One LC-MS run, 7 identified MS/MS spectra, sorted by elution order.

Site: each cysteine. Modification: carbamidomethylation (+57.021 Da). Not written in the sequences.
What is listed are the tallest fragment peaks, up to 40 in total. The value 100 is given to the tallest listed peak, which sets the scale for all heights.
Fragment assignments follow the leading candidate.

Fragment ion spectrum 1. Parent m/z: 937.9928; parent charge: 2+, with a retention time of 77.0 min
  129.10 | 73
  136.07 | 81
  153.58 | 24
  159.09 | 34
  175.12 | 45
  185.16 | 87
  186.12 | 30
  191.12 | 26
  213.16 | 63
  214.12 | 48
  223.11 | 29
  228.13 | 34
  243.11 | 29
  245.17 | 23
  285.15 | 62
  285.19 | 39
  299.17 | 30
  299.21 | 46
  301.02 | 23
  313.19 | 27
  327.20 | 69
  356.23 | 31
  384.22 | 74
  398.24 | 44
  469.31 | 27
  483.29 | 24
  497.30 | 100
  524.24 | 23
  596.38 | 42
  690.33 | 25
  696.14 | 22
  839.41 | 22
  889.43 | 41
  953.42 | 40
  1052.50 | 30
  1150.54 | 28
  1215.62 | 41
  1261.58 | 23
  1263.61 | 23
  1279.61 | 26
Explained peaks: y4 = 524.24, y9 = 953.42, y10 +V = 1052.50, y12 +IN = 1279.61, b2 +IV = 213.16, b4 +GG = 327.20, b6 +VA = 497.30, b7 +V = 596.38, y1-H2O = 129.10, y6-CH4SO = 690.33, y9-CH4SO = 889.43, y12-CH4SO = 1215.62, a2 = 185.16, a4 = 299.21, a6 = 469.31, VGG internal = 214.12, GVA internal = 228.13, GGVA internal = 285.15, VGAA internal = 299.17, VGGV internal = 313.19, INVG internal = 384.22, AVIN internal = 398.24
Match: IVGGVAVINVGAATETEM(ox)K (prob. 90%)
Bonds covered: 7 of 18; From protein: Chaperonin GroEL (groEL, A0A0K2G9S5); Species: Nitrospira moscoviensis; Stretches of unproven order: I1-V2, V5-A6, I8-N9, G11-E15, T16-K19

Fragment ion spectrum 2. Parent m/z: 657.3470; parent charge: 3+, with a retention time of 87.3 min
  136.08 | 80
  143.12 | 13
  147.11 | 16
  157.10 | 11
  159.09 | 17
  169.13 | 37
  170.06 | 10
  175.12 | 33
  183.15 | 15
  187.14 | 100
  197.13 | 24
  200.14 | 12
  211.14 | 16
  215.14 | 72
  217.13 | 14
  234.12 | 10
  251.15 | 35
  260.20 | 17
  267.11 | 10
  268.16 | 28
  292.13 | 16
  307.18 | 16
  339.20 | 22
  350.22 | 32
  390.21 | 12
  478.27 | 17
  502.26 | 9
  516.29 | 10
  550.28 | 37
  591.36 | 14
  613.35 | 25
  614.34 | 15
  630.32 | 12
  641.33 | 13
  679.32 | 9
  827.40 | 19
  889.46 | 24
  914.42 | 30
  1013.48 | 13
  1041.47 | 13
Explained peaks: y1 +K = 147.11, y2 +I = 260.20, y4 +SM = 478.27, y5 +Y = 641.33, y7 +GE = 827.40, y8 +S = 914.42, y9 +V = 1013.48, b2 +TL = 215.14, y12-H2O^2+ = 679.32, b2-H2O = 197.13, a2 = 187.14, LP-CO internal = 183.15, LP internal = 211.14, PVA internal = 268.16, YQ internal = 292.13, PVAA internal = 339.20, PVAAY internal = 502.26, imm. Y = 136.08
Match: TLLPVAAYQVSGEYSMIK (prob. 90%)
Bonds covered: 8 of 17; From protein: Delta-aminolevulinic acid dehydratase (hemB, A0A0K2GB49); Species: Nitrospira moscoviensis; Stretches of unproven order: T1-L2, L3-Q9, G12-E13, S15-M16

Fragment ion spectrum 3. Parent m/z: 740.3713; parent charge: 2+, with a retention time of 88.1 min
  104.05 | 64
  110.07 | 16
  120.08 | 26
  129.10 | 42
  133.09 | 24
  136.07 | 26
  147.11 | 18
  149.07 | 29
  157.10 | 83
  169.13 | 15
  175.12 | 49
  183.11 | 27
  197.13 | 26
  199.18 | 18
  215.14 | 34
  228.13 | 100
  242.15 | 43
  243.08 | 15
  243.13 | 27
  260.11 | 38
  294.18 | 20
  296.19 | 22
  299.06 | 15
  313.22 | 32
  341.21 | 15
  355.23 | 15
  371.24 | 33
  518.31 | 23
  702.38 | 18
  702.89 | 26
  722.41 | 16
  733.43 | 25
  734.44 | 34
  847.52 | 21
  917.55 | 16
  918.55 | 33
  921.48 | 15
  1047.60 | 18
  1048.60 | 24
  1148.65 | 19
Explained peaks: y1 +K = 147.11, y8 = 921.48, b2 +MQ = 260.11, y1-H2O = 129.10, b2-NH3 = 243.08, imm. M = 104.05
Match: MQEGILSLMQMAK (prob. 90%)
Bonds covered: 3 of 12; From protein: Acetyl-coenzyme A carboxylase carboxyl transferase subunit beta (accD, A0A0K2GA92); Species: Nitrospira moscoviensis; Stretches of unproven order: M1-Q2, E3-I5, L6-A12

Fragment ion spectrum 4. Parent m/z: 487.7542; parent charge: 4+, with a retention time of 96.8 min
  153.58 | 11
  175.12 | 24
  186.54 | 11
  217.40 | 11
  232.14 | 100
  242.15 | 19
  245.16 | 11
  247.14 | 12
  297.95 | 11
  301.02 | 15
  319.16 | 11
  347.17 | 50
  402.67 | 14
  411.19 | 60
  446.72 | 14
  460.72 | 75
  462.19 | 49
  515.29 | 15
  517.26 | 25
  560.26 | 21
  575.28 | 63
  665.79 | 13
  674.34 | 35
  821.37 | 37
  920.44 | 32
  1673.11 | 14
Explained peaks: y1 +R = 175.12, y2 +G = 232.14, y3 +D = 347.17, y4 +D = 462.19, y5 +L = 575.28, y6 +V = 674.34, b5 = 560.26, b7 +FN = 821.37, b7^2+ = 411.19, b8 +V = 920.44, b8^2+ = 460.72, b9^2+ +L = 517.26, b7-NH3^2+ = 402.67, LQ internal = 242.15, VF internal = 247.14
Match: AHHDVFNVLLQVLDDGR (prob. 99%)
Bonds covered: 10 of 16; From protein: Chaperone protein ClpB (clpB, A0A0K2GCG7); Species: Nitrospira moscoviensis; Stretches of unproven order: A1-V5, F6-N7, L10-Q11

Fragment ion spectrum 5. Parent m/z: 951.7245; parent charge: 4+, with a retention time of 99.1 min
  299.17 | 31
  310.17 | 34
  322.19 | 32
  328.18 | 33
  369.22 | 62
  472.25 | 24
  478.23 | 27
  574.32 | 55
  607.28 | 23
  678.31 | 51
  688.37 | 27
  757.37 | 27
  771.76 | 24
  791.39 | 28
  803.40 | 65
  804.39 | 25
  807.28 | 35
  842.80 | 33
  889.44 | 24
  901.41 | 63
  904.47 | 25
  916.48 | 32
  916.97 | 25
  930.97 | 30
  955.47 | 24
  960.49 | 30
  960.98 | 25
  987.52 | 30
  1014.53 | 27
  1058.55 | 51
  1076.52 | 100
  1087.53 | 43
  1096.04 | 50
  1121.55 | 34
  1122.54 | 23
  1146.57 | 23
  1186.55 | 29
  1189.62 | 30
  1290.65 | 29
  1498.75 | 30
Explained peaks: y4 = 478.23, y5 +E = 607.28, y6 +A = 678.31, y7 +I = 791.39, y8 +L = 904.47, y10 +GD = 1076.52, y11 +I = 1189.62, y12 +T = 1290.65, y17^2+ = 916.97, y18^2+ +S = 960.49, y21^2+ +GTI = 1096.04, y26^3+ = 916.48, y20-H2O^2+ = 1058.55, y21-NH3^2+ = 1087.53, b28-NH3^2+ = 1498.75, QNKT internal = 472.25
Match: LSKPCQNKTEISQVGTISANNDKTIGDLIAEAMEK (prob. 90%)
Bonds covered: 12 of 34; From protein: Chaperonin GroEL (groEL, A0A0K2G9S5); Species: Nitrospira moscoviensis; Stretches of unproven order: L1-T9, E10-V14, G15-I17, A19-K23, G26-D27, A32-K35

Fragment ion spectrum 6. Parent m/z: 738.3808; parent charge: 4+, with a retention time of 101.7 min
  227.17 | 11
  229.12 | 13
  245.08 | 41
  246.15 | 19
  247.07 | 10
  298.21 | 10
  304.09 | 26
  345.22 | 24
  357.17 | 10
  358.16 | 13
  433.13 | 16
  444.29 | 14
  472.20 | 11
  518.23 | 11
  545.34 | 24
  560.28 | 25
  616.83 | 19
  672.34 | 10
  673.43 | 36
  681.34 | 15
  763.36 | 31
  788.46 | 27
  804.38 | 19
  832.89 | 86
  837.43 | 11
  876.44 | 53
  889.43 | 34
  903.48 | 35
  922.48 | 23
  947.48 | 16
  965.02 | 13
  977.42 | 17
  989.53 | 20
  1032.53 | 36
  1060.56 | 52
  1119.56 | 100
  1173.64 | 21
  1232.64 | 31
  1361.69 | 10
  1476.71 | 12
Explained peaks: y2 +AR = 246.15, y3 +V = 345.22, y4 +V = 444.29, y5 +T = 545.34, y6 +K = 673.43, y7 +D = 788.46, y8 +D = 903.48, y9 +E = 1032.53, y10 +S = 1119.56, y10^2+ = 560.28, y11 +L = 1232.64, y11^2+ = 616.83, y12 +E = 1361.69, y12^2+ = 681.34, y13 +D = 1476.71, y14^2+ +M = 804.38, y15^2+ +G = 832.89, y16^2+ +L = 889.43, b6 = 763.36, b7 +I = 876.44, b8 +I = 989.53, b9 +A = 1060.56, b10 +I = 1173.64, y12-H2O^2+ = 672.34, II internal = 227.17, DL internal = 229.12, DE internal = 245.08, MD internal = 247.07, IIA internal = 298.21, GMD internal = 304.09, DLQ internal = 357.17, DEL internal = 358.16, GMDE internal = 433.13, DLQD internal = 472.20
Match: YKDLQDIIAILGMDELSEDDKTVVAR (prob. 99%)
Bonds covered: 19 of 25; From protein: ATP synthase subunit beta (atpD, A0A0K2G7Z8); Species: Nitrospira moscoviensis; Stretches of unproven order: Y1-D6, A25-R26

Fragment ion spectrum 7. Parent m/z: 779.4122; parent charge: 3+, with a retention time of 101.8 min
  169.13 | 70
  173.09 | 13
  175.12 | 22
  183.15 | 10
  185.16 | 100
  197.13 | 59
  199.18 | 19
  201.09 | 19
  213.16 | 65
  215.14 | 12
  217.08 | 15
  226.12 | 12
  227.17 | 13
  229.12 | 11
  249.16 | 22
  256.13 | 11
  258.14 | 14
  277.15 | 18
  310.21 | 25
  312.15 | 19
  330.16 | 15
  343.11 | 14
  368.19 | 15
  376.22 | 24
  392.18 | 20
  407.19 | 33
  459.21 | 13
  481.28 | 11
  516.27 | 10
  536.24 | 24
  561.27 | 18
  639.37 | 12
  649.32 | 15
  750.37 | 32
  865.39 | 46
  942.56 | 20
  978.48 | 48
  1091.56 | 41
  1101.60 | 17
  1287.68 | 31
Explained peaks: y3 +MEK = 407.19, y4 +E = 536.24, y5 +L = 649.32, y6 +T = 750.37, y7 +D = 865.39, y8 +L = 978.48, y9 +I = 1091.56, y11 +PV = 1287.68, b2 +VI = 213.16, b3 +Y = 376.22, y2-H2O = 258.14, a2 = 185.16, PV-CO internal = 169.13, TA internal = 173.09, PV internal = 197.13, IL-CO internal = 199.18, TL internal = 215.14, DT internal = 217.08, IL internal = 227.17, LD internal = 229.12, IY-CO internal = 249.16, IY internal = 277.15, PVI internal = 310.21, LDT-H2O internal = 312.15, LDT internal = 330.16, YLD internal = 392.18, DTLE internal = 459.21
Match: VIYLDTATATPVILDTLEMEK (prob. 99%)
Bonds covered: 10 of 20; From protein: DNA-directed RNA polymerase subunit beta (rpoB, A0A0K2GAJ6); Species: Nitrospira moscoviensis; Stretches of unproven order: V1-I2, L4-T10, P11-V12, M19-K21

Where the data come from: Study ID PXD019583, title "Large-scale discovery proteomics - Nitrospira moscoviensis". Species of origin: Nitrospira moscoviensis. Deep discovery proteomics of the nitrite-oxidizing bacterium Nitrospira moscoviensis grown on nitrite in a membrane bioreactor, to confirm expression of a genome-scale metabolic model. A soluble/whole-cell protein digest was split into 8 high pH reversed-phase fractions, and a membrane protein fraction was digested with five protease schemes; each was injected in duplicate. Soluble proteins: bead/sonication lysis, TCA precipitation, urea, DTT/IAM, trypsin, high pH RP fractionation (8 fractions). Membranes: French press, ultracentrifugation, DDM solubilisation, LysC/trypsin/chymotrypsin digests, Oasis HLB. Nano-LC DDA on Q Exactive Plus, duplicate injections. Proteolytic enzyme: trypsin.